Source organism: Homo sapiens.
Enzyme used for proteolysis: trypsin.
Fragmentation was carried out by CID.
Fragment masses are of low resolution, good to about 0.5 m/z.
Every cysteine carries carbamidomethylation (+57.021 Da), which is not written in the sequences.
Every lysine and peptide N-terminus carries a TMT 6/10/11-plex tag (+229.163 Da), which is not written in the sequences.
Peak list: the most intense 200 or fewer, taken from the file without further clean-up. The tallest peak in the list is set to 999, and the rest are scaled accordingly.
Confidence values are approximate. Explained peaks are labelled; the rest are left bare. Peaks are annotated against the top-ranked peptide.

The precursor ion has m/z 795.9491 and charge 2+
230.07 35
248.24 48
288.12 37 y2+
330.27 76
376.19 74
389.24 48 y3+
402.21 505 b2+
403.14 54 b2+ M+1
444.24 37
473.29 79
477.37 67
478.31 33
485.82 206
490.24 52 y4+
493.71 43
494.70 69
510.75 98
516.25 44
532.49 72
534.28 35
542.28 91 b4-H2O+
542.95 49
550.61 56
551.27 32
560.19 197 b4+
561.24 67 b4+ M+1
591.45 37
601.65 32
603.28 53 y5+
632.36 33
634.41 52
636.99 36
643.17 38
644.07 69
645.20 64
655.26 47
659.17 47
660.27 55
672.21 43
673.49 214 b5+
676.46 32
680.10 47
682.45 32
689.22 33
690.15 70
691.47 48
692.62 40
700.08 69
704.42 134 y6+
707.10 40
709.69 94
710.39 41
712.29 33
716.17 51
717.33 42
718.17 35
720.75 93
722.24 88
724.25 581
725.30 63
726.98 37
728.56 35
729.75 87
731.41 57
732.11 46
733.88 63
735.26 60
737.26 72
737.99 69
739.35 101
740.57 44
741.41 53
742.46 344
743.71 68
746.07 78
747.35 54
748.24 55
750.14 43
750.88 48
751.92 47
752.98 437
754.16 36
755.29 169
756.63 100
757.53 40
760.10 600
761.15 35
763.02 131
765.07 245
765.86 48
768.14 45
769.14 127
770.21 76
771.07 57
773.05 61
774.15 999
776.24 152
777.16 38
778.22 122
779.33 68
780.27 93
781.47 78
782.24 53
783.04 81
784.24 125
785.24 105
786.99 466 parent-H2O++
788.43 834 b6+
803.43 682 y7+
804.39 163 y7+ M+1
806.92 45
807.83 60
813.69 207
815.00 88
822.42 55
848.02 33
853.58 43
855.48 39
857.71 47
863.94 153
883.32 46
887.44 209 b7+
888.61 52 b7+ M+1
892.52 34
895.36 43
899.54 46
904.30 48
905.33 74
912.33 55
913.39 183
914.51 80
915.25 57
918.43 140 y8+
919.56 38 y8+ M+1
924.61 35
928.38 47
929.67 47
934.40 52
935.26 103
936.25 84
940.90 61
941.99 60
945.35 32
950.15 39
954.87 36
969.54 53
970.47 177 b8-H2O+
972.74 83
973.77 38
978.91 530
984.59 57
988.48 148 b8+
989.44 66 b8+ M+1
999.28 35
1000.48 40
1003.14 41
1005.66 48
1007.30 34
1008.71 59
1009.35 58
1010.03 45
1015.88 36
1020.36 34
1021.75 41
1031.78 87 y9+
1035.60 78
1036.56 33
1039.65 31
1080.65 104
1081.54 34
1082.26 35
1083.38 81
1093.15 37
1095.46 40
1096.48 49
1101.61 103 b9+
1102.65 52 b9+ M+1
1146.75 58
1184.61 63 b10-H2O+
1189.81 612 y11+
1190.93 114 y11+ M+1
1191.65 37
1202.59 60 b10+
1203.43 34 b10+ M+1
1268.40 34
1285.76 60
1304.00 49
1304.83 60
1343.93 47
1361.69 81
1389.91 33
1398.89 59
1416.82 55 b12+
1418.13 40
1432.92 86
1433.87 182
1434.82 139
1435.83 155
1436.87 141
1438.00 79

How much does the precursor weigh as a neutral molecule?
By the relation M = (m/z − 1.00728) × 2, M is 1589.884 Da.

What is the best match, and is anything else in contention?
GDGTLDVTITTLR, very strong, 99%

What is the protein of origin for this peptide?
Leucine-rich repeat and fibronectin type III domain-containing protein 1 (LRFN1, Q9P244), residues 351 to 363.

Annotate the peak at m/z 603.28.
Identity of m/z 603.28: y5+ - the last 5 residues (ITTLR), charge 1+.